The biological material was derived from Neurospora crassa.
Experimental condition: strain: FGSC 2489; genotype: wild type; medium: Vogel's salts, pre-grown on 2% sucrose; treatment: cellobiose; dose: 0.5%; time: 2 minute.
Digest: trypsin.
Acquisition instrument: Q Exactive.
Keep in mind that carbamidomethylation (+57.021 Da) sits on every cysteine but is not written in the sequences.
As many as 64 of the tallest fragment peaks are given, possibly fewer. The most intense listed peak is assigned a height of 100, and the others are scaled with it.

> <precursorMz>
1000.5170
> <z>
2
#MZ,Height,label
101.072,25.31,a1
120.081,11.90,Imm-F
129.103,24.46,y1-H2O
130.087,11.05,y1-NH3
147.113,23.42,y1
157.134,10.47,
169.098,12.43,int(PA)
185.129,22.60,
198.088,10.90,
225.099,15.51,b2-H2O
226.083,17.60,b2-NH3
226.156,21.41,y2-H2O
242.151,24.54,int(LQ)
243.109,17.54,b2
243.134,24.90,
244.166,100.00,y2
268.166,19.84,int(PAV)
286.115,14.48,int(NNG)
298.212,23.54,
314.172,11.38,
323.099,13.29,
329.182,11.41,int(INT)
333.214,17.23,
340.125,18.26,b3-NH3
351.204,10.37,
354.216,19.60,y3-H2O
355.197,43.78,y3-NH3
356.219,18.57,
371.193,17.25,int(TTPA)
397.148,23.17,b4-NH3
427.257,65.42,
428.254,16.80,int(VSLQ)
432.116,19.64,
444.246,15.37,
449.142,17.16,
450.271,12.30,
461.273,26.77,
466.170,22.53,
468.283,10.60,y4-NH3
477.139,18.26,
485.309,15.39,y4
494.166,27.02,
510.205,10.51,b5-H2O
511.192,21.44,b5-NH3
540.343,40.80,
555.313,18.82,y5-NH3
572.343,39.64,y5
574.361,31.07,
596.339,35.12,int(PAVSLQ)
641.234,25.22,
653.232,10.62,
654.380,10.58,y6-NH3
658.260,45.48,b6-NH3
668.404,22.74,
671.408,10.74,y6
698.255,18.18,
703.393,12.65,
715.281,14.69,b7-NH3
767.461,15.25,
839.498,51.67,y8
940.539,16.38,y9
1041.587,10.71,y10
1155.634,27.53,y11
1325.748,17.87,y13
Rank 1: QNNGNFGINTTPAVSLQPK
How sure: high
Not ruled out: nothing close
Formula: C86H138N26O29 | Error: +3.6 ppm | Cleavages seen: 11 of 18 | Protein's organism: Neurospora crassa | Stretches of unproven order: Q1-N2, N3-F6, G7-I8, P12-A13, L16-Q17